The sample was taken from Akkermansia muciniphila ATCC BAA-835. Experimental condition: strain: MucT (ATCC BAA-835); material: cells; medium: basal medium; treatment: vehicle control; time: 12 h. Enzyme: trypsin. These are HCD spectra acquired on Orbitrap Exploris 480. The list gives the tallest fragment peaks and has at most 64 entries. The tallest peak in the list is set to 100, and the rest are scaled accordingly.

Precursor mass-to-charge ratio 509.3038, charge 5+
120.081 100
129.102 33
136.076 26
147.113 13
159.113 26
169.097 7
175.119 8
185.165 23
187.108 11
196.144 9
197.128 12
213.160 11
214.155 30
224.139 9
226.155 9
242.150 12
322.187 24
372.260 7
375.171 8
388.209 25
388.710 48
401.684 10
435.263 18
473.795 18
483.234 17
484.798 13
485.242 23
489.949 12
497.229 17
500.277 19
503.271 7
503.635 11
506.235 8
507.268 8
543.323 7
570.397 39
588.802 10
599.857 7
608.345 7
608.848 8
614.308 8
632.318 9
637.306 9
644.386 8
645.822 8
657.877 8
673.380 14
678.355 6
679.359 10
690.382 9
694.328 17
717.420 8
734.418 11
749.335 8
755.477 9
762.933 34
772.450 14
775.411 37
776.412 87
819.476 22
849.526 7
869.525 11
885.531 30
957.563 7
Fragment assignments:
147.113 y1 +K
570.397 y5
755.477 y7 +GQ
869.525 y8 +N
435.263 y8++
484.798 y9++ +V
673.380 b6
772.450 b7 +V
885.531 b8 +I
608.345 b11++ +KDS
657.877 b12++ +V
129.102 a2
120.081 immonium F
608.848 b11++ isotope
What it could be:
1) VGFRNVVIKDSVFLVNGQPVKVK [probable, 90%]
Calculated mass: 2541.4795 Da; Precursor mass error: +1.2 ppm; Share of listed intensity explained: 29%; Cleavages seen: 10 of 22